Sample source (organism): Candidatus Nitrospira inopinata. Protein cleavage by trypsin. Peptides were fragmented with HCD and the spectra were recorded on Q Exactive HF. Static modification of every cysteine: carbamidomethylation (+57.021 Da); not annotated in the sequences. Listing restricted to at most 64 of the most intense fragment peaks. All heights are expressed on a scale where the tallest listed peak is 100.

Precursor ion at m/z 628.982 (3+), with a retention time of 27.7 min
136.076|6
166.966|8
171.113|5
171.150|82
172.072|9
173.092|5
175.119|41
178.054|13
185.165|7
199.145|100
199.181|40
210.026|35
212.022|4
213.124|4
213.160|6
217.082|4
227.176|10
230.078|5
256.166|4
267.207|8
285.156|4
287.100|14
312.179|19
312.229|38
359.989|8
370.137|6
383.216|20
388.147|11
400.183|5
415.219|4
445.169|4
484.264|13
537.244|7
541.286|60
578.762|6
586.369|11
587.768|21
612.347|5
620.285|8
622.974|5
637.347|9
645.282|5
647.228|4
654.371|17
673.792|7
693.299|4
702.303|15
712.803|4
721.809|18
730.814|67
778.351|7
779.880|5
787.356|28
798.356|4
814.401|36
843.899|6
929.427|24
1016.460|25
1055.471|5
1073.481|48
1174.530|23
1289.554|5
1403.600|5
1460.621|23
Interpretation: VVIIGGGDTGSDCLGTAHR
Assignment confidence: near certain, 99%
Mods: only the fixed ones; Elemental formula: C77H129N25O28S; Theoretical neutral mass: 1883.9160 Da; Intensity explained: 85%; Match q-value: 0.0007; Neutral mass: 1883.924 Da; Order not fixed by the main ion series: none
Assigned peaks:
y1: 175.12
y2: 312.18
y3: 383.22
y4: 484.26
y5: 541.29
y6: 654.37
y7: 814.40
y8: 929.43
y9: 1016.46
y10: 1073.48
y10++: 537.24
y11: 1174.53
y11++: 587.77
y12: 1289.55
y12++: 645.28
y13++: 673.79
y14: 1403.60
y14++: 702.30
y15: 1460.62
y15++: 730.81
y16++: 787.36
y17++: 843.90
b2: 199.15
b3: 312.23
y6-NH3: 637.35
y10-H2O: 1055.47
y11-H2O++: 578.76
y14-H2O++: 693.30
y15-H2O++: 721.81
y16-H2O++: 778.35
a2: 171.15
prec-H2O+++: 622.97
int(IG): 171.11
int(GGG): 172.07
int(TA): 173.09
int(VI-CO): 185.17
int(II-CO): 199.18
int(VI): 213.16
int(DT): 217.08
int(II): 227.18
int(GGD): 230.08
int(IGGG): 285.16
int(GGGD): 287.10